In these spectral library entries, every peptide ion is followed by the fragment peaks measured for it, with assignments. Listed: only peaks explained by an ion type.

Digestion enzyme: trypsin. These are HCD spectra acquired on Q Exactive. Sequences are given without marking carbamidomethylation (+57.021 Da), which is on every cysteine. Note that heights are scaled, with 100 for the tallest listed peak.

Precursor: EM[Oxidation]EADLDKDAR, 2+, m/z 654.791
102.055 6 a1
112.087 4 imm R-NH3
157.108 3 y1-H2O
158.092 6 y1-NH3
175.119 34 y1
213.086 9 b2-CH4SO
246.156 100 y2
259.073 16 b2-H2O
277.085 11 b2
316.113 3 int. EAD
342.129 5 b3-CH4SO
361.184 6 y3
388.117 15 b3-H2O
406.128 5 b3
459.153 5 b4-H2O
489.278 11 y4
516.754 7 y9++
558.272 6 y10-CH4SO++
574.184 8 b5-H2O
590.267 9 y10++
604.303 13 y5
622.790 46 prec-CH4SO++
645.779 66 prec-H2O++
717.389 18 y6
832.414 23 y7
903.449 19 y8
1032.494 21 y9
1045.410 11 b9-H2O
1063.420 14 b9
Certainty: firm, 99%

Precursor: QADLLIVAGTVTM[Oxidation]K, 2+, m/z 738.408
129.102 36 y1-H2O
130.086 14 y1-NH3
147.112 24 y1
172.107 26 a2
200.103 34 b2
228.134 20 int. VAG
294.147 14 y2
297.119 20 b3-H2O
298.102 20 b3-NH3
300.155 22 int. ADL
315.130 60 b3
342.204 13 int. DLL
395.195 34 y3
400.221 13 a4
410.202 20 b4-H2O
411.186 47 b4-NH3
413.239 18 int. ADLL
428.214 40 b4
524.274 47 b5-NH3
541.300 37 b5
588.335 19 y6-CH4SO
652.334 52 y6
659.375 24 y7-CH4SO
723.369 63 y7
729.409 50 prec-H2O++
758.443 39 y8-CH4SO
822.439 100 y8
871.520 30 y9-CH4SO
935.522 80 y9
1048.606 39 y10
Certainty: firm, 99%

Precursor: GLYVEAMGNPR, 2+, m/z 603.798
86.097 20 imm L/I
102.056 4 imm E
136.076 100 imm Y
143.118 18 a2
171.113 11 b2
175.119 6 y1
235.145 23 int. YV-CO
255.145 7 y2-NH3
263.139 11 int. YV
272.172 11 y2
300.154 8 int. VEA
334.176 38 b3
386.213 5 y3
405.249 2 a4
433.243 5 b4
443.235 27 y4
463.220 5 int. YVEA
574.276 20 y5
645.313 48 y6
756.345 4 y7-H2O
774.356 70 y7
873.423 30 y8
1036.482 12 y9
Certainty: firm, 99%

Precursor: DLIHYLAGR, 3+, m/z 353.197
86.097 84 imm L/I
88.040 13 a1
110.072 33 imm H
136.076 13 imm Y
152.092 2 y3++
158.092 5 y1-NH3
175.119 12 y1
201.123 100 a2
215.114 3 y2-NH3
223.155 10 int. IH-CO
229.118 6 b2
232.140 14 y2
240.134 7 b4++
251.150 34 int. IH
273.133 5 int. HY-CO
286.150 3 y3-NH3
301.130 7 int. HY
303.177 37 y3
358.695 61 y6++
414.214 10 int. IHY
415.237 20 y7++
416.262 20 y4
479.261 4 b4
579.324 70 y5
716.382 5 y6
Certainty: firm, 99%

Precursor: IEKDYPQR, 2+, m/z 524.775
84.045 8 imm E-H2O
84.082 18 imm K-NH3
86.097 100 imm L/I
101.071 6 imm Q
102.055 8 imm E
158.093 2 y1-NH3
175.119 16 y1
215.139 27 a2
243.134 14 b2
395.200 8 y6-NH3++
400.230 23 y3
403.711 36 y6++
459.228 19 y7-H2O++
468.233 15 y7++
486.254 6 b4
563.294 32 y4
649.314 2 b5
678.319 35 y5
806.414 32 y6
935.456 12 y7
Certainty: firm, 99%

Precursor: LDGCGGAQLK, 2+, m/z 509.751
84.045 4 imm Q-NH3
84.081 8 imm K-NH3
86.097 100 imm L/I
101.071 9 imm Q
129.102 17 y1-H2O
130.086 8 y1-NH3
133.043 3 imm C(cam)
147.113 13 y1
201.123 24 a2
229.118 25 b2
260.196 4 y2
286.140 5 b3
367.186 5 y7++
446.175 2 b4
500.743 7 prec-H2O++
516.314 5 y5
573.337 35 y6
733.367 7 y7
790.387 36 y8
887.404 3 y9-H2O
905.416 20 y9
Certainty: firm, 99%